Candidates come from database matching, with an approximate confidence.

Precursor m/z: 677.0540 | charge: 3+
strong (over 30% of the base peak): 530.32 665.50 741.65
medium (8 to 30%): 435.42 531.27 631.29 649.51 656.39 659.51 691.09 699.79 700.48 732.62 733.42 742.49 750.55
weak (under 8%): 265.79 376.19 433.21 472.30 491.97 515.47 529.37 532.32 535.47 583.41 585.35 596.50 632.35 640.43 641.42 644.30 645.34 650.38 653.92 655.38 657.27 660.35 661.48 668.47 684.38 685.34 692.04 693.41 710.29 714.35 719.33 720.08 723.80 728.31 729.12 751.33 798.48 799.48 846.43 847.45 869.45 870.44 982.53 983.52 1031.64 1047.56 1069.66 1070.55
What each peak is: 376.19 -> y1, 433.21 -> y2, 530.32 -> y3, 631.29 -> y4, 846.43 -> y6, 1047.56 -> y8, 585.35 -> b4, 684.38 -> b5, 798.48 -> b6, 869.45 -> b7, 435.42 -> b7 2+, 982.53 -> b8, 1069.66 -> b9, 535.47 -> b9 2+, 649.51 -> b11 2+, 699.79 -> b12 2+, 750.55 -> b13 2+, 691.09 -> b12-H2O 2+, 741.65 -> b13-H2O 2+, 656.39 -> a5, 531.27 -> y3 13C, 632.35 -> y4 13C, 847.45 -> y6 13C, 870.44 -> b7 13C, 983.52 -> b8 13C, 1070.55 -> b9 13C
Match: [TMT6plex]-GNLAVNALSNNTTPGK[TMT6plex] (prob. 99%)
Precursor mass error: +1.6 ppm; Intensity explained: 62%; Backbone bonds with an ion: 12 of 15; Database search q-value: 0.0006; Source protein: Aquaporin-5 (Aqp5, Q9WTY4); Position in protein: 115-130; Species: Mus musculus

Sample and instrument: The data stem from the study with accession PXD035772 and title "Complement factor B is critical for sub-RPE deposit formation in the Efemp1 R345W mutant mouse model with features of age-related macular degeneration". The sample material stems from Mus musculus. The protease used was trypsin. Acquisition: CID on Orbitrap Fusion Lumos. Expect fragment mass errors of up to 0.5 m/z.